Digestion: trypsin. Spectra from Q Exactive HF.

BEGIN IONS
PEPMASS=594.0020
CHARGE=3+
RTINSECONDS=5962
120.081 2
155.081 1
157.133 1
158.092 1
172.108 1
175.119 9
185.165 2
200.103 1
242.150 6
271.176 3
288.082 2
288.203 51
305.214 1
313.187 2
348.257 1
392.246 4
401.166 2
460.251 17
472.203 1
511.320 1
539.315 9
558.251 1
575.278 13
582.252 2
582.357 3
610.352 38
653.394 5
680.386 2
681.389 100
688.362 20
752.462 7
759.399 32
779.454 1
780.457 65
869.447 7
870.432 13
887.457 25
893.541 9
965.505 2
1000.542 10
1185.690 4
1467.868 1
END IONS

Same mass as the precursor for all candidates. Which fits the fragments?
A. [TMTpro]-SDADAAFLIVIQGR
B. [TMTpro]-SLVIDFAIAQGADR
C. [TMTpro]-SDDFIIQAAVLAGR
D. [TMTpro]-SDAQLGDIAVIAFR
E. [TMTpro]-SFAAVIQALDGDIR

Candidate E: [TMTpro]-SFAAVIQALDGDIR. Series b and y, matched ions: 2 for A, 2 for B, 2 for C, 2 for D and 14 for E.

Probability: 99%
Matched peaks:
- y1, 175.119
- y2, 288.203
- y4, 460.251
- y5, 575.278
- y6, 688.362
- y7, 759.399
- y8, 887.457
- y9, 1000.542
- b1, 392.246
- b2, 539.315
- b3, 610.352
- b4, 681.389
- b5, 780.457
- b6, 893.541
- y1-NH3, 158.092
- y2-NH3, 271.176
- y5-NH3, 558.251
- y8-H2O, 869.447
- y8-NH3, 870.432
- a2, 511.320
- a3, 582.357
- a4, 653.394
- a5, 752.462
- int QA-CO, 172.108
- int QA, 200.103
- int IQ, 242.150
- int DGD, 288.082
- int IQA, 313.187
- int LDGD, 401.166
- immonium F, 120.081
- intact tag, 305.214